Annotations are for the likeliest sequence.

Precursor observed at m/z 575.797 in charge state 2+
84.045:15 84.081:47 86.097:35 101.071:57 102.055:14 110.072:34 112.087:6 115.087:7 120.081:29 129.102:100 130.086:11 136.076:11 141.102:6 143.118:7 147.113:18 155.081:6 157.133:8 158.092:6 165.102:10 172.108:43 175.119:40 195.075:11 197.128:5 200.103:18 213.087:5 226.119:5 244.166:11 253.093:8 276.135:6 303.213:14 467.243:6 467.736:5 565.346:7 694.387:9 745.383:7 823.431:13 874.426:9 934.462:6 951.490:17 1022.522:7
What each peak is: y(1) +R = 175.119 | y(2) +K = 303.213 | y(4) +YV = 565.346 | y(5) +E = 694.387 | y(6) +E = 823.431 | y(7) +Q = 951.490 | y(8) +A = 1022.522 | b(2) +[+57.0215]-AA = 200.103 | y(1)-NH3 = 158.092 | y(7)-NH3 = 934.462 | y(7)-H2O^2 = 467.243 | y(7)-NH3^2 = 467.736 | a(1) = 101.071 | a(2) = 172.108 | imm. E-H2O = 84.045 | imm. K-NH3 = 84.081 | imm. E = 102.055 | imm. R-NH3 = 112.087 | imm. Y = 136.076
Suggested sequence: [+57.0215]-AAQEEYVKR (moderate)
Neutral mass: 1149.579 Da

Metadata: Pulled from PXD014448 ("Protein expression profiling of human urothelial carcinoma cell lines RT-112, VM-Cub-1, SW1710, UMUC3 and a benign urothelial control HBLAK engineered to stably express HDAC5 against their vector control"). The sample originates from Homo sapiens. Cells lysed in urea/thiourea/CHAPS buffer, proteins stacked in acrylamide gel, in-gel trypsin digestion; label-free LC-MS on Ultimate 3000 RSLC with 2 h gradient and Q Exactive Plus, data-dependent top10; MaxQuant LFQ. Sample details: strain: VM-CUB-1; material: cultured cells; genotype: empty vector control; health: urothelial carcinoma; medium: DMEM GlutaMAX with 10% fetal calf serum. The proteins underwent trypsin digestion. Fragment ions were generated by HCD.